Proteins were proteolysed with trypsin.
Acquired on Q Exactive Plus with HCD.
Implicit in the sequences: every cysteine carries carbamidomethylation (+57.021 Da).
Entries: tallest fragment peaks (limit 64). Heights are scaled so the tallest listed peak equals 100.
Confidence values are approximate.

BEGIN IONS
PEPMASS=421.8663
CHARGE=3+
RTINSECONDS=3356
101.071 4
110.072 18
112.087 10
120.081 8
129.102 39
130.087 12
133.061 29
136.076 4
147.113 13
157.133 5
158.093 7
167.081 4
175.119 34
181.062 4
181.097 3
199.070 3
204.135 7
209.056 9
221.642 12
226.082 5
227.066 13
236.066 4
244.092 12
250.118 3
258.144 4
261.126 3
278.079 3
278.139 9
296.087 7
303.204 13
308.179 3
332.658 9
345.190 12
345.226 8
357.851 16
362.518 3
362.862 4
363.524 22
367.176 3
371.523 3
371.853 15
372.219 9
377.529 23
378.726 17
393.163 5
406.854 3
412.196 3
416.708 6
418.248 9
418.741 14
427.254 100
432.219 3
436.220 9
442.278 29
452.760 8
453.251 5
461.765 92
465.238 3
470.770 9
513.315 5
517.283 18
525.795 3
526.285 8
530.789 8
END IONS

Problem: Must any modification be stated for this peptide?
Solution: Yes. To be listed: phosphorylation on S3.

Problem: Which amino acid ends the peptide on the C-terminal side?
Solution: Arginine (R)

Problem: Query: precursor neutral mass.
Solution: 1262.577 Da, found by subtracting 1.00728 from the m/z and multiplying the difference by 3.

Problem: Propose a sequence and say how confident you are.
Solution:
1) DQS[Phospho]PSRAPGLR (prob. 0.99)

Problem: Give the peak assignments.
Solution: y_1 = 175.12 | y_3 = 345.23 | y_4 = 442.28 | y_4++ = 221.64 | y_5 = 513.32 | y_7++ = 378.73 | y_8++ = 427.25 | b_2 = 244.09 | y_1-NH3 = 158.09 | y_8-H2O++ = 418.25 | y_8-NH3++ = 418.74 | y_9-H3PO4++ = 461.77 | y_10-H3PO4++ = 525.80 | b_2-H2O = 226.08 | b_2-NH3 = 227.07 | Q immonium = 101.07 | R-NH3 immonium = 112.09